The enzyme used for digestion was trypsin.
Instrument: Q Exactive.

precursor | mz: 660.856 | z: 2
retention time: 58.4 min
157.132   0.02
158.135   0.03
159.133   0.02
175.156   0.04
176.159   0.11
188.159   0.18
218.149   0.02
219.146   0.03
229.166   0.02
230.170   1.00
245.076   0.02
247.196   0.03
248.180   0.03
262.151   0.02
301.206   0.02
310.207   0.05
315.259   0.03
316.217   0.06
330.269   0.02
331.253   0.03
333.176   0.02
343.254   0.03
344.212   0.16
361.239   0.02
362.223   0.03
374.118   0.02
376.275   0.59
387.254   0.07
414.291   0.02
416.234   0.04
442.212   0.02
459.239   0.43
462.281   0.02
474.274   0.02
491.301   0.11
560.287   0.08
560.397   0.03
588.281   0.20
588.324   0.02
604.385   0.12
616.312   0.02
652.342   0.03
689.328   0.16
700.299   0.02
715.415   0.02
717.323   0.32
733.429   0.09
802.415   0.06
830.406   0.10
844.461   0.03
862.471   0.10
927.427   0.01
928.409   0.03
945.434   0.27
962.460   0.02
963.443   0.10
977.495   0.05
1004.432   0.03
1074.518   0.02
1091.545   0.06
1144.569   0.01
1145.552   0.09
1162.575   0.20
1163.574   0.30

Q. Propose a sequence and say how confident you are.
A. [+229.1629]-NDEELN[+0.9840]K[+229.1629]
Chance of being right: 99%
Also possible: nothing close

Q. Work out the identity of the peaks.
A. y1 376.275, y2 491.301, y3 604.385, y4 733.429, y5 862.471, y6 977.495, b1 344.212, b2 459.239, b3 588.281, b4 717.323, b5 830.406, b6 945.434, y2-NH3 474.274, y4-H2O 715.415, y5-H2O 844.461, b2-NH3 442.212, b4-NH3 700.299, b6-H2O 927.427, b6-NH3 928.409, a1 316.217, a3 560.287, a4 689.328, a5 802.415, precursor-NH3^2 652.342, int(DE) 245.076, int(DEE) 374.118, whole tag 230.170

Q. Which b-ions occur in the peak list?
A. b1, b2, b3, b4, b5 and b6.

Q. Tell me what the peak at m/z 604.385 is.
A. The ion at m/z 604.385 is y3, corresponding to the last 3 residues (LNK), charge 1+.

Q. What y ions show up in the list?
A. y1, y2, y3, y4, y5 and y6.